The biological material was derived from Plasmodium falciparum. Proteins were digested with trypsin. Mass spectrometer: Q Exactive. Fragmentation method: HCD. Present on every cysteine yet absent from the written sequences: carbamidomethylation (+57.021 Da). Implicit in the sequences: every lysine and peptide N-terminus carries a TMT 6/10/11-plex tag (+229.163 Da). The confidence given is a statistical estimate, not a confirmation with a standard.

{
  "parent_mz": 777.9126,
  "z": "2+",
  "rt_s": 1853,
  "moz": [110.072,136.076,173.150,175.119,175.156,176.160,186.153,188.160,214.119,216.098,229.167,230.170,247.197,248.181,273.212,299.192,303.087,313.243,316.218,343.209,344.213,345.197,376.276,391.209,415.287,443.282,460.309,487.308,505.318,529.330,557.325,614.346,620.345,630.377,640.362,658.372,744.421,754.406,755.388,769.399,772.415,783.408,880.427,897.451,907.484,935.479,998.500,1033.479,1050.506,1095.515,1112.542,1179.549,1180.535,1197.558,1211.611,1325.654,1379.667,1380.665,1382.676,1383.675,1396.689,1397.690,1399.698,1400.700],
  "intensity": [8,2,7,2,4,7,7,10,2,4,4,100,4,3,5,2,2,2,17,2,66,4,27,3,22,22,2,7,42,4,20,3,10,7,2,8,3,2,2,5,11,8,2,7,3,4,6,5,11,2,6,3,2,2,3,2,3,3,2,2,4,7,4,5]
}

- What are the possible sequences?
  NVNTNYDEK
Estimated probability: 99%

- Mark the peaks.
  230.170 tag ion | 344.213 b1 | 505.318 y2 | 376.276 y1 | 443.282 b2 | 415.287 a2 | 557.325 b3 | 316.218 a1 | 772.415 b5 | 1050.506 b7 | 620.345 y3 | 783.408 y4 | 658.372 b4 | 630.377 a4 | 897.451 y5 | 487.308 y2-18 | 998.500 y6 | 1112.542 y7 | 769.399 p-17^2 | 1033.479 b7-17 | 216.098 NT internal | 529.330 a3 | 935.479 b6 | 907.484 a6 | 1179.549 b8 | 1211.611 y8 | 744.421 a5 | 1095.515 y7-17 | 880.427 y5-17 | 755.388 b5-17 | 214.119 VN internal | 754.406 b5-18 | 136.076 imm Y | 640.362 b4-18

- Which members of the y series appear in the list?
  y1, y2, y3, y4, y5, y6, y7 and y8.

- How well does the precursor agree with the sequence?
  A theoretical m/z of 777.9118 puts the error at +1.0 ppm.

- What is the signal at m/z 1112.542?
  The identity of the m/z 1112.542 peak is y7: the last 7 residues (NTNYDEK), charge 1+.